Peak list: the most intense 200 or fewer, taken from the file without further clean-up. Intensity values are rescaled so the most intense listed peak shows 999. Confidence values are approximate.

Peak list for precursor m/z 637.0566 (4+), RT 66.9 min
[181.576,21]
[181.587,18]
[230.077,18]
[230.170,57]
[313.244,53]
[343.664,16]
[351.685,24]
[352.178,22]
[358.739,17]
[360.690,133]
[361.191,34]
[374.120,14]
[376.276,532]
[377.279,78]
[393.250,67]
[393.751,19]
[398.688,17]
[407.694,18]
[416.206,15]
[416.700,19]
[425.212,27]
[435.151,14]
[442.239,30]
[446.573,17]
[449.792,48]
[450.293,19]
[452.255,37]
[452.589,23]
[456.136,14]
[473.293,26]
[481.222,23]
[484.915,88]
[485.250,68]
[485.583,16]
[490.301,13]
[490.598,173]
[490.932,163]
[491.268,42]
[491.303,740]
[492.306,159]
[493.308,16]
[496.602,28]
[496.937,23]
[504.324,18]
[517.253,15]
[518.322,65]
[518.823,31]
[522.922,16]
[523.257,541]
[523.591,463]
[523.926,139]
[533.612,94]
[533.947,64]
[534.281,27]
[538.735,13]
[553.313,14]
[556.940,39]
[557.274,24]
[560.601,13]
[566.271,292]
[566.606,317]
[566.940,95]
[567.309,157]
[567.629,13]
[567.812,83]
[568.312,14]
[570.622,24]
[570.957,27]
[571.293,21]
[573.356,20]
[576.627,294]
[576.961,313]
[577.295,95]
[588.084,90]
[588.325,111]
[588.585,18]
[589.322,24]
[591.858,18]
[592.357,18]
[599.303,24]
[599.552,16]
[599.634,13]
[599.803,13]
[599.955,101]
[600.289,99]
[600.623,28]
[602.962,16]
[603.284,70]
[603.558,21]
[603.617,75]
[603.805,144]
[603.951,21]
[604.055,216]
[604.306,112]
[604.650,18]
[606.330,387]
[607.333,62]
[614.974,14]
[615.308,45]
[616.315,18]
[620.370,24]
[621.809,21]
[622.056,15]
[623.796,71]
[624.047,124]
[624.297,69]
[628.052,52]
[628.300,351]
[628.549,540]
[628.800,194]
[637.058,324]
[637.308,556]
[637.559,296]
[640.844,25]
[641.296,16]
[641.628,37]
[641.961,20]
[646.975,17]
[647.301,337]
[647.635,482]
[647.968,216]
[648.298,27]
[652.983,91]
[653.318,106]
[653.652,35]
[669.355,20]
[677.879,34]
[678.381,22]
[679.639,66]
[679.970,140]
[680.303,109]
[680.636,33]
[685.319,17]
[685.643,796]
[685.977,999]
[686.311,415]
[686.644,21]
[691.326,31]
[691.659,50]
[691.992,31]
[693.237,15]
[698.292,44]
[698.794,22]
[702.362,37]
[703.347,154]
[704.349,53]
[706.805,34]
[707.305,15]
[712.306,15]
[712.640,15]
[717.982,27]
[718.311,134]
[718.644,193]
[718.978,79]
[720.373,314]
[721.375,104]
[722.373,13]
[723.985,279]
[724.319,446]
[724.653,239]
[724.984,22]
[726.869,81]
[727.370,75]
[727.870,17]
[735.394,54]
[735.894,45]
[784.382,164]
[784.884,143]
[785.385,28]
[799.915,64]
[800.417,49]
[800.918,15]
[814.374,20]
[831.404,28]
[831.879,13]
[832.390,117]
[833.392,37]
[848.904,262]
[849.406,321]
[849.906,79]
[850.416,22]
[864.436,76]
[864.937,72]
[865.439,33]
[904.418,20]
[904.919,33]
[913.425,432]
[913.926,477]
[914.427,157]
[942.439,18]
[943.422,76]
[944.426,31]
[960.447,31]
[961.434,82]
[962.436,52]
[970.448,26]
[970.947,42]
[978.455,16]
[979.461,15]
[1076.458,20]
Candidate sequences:
#1 (+229.16)-K(+229.16)ES(+79.97)IHFGDDEENDDK(+229.16) (confidence 99%)
Modifications: a TMT 6/10/11-plex tag on the N-terminus, a TMT 6/10/11-plex tag on K1, phosphorylation on S3 and a TMT 6/10/11-plex tag on K15
Theoretical neutral mass: 2544.1990 Da
Share of listed intensity explained: 71%
Cleavages seen: 12 of 14
Organism: Plasmodium falciparum
Neutral mass: 2544.197 Da
Order taken from the database: K1-E2, I4-H5
Peak annotations: 230.077 int ND, 230.170 whole tag, 351.685 y4-H2O(2+), 352.178 y4-NH3(2+), 358.739 b2(2+), 360.690 y4(2+), 361.191 y4(2+) M+1, 374.120 int DEE, 376.276 y1, 377.279 y1 M+1, 393.250 b3-H3PO4(2+), 393.751 b3-H3PO4(2+) M+1, 416.206 y5-H2O(2+), 416.700 y5-NH3(2+), 425.212 y5(2+), 435.151 int FGDD, 442.239 b3(2+), 446.573 b7(3+), 449.792 b4-H3PO4(2+), 450.293 b4-H3PO4(2+) M+1, 473.293 y2-H2O, 481.222 y6-NH3(2+), 484.915 b8(3+), 485.250 b8(3+) M+1, 485.583 b8(3+) M+2, 491.303 y2, 492.306 y2 M+1, 493.308 y2 M+2, 518.322 b5-H3PO4(2+), 518.823 b5-H3PO4(2+) M+1, 523.257 b9(3+), 523.591 b9(3+) M+1, 523.926 b9(3+) M+2, 538.735 y7-NH3(2+), 566.271 b10(3+), 566.606 b10(3+) M+1, 566.940 b10(3+) M+2, 567.309 b5(2+), 567.812 b5(2+) M+1, 568.312 b5(2+) M+2, 588.325 y3-H2O, 591.858 b6-H3PO4(2+), 592.357 b6-H3PO4(2+) M+1, 606.330 y3, 607.333 y3 M+1, 620.370 b7-H3PO4(2+), 637.058 prec(4+), 637.308 prec(4+) M+1, 637.559 prec(4+) M+2, 640.844 b6(2+), 647.301 b12(3+), 647.635 b12(3+) M+1, 647.968 b12(3+) M+2, 648.298 b12(3+) M+3, 669.355 b7(2+), 677.879 b8-H3PO4(2+), 678.381 b8-H3PO4(2+) M+1, 685.643 b13(3+), 685.977 b13(3+) M+1, 686.311 b13(3+) M+2, 686.644 b13(3+) M+3, 698.292 y10-NH3(2+), 698.794 y10-NH3(2+) M+1, 702.362 y4-H2O, 703.347 y4-NH3, 704.349 y4-NH3 M+1, 706.805 y10(2+), 707.305 y10(2+) M+1, 720.373 y4, 721.375 y4 M+1, 722.373 y4 M+2, 723.985 b14(3+), 724.319 b14(3+) M+1, 724.653 b14(3+) M+2, 724.984 b14(3+) M+3, 726.869 b8(2+), 727.370 b8(2+) M+1, 727.870 b8(2+) M+2, 735.394 b9-H3PO4(2+), 735.894 b9-H3PO4(2+) M+1, 784.382 b9(2+), 784.884 b9(2+) M+1, 785.385 b9(2+) M+2, 799.915 b10-H3PO4(2+), 800.417 b10-H3PO4(2+) M+1, 800.918 b10-H3PO4(2+) M+2, 831.404 y5-H2O, 831.879 y12(2+), 832.390 y5-NH3, 833.392 y5-NH3 M+1, 848.904 b10(2+), 849.406 b10(2+) M+1, 849.906 b10(2+) M+2, 864.436 b11-H3PO4(2+), 864.937 b11-H3PO4(2+) M+1, 865.439 b11-H3PO4(2+) M+2, 904.418 b11-H2O(2+), 904.919 b11-NH3(2+), 913.425 b11(2+), 913.926 b11(2+) M+1, 914.427 b11(2+) M+2, 960.447 y6-H2O, 961.434 y6-NH3, 962.436 y6-NH3 M+1, 970.448 b12(2+), 970.947 b12(2+) M+1, 978.455 y6, 979.461 y6 M+1, 1076.458 y7-NH3

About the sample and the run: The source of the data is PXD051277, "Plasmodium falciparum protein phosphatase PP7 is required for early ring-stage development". Species of origin: Plasmodium falciparum 3D7. Conditions of this sample: strain: 3D7 DiCre PP7-HA:loxP; material: schizonts (saponin-lysed parasite pellet); medium: RPMI 1640 with Albumax II in human erythrocytes; extract: SMOAC phosphopeptide enrichment, basic reversed-phase fractionation; tmt channels: vehicle (DMSO) vs rapamycin-induced PP7 disruption, 5 each; fraction: fraction 4. Cleaved with trypsin. Precursors were fragmented using CID; instrument: Orbitrap Eclipse.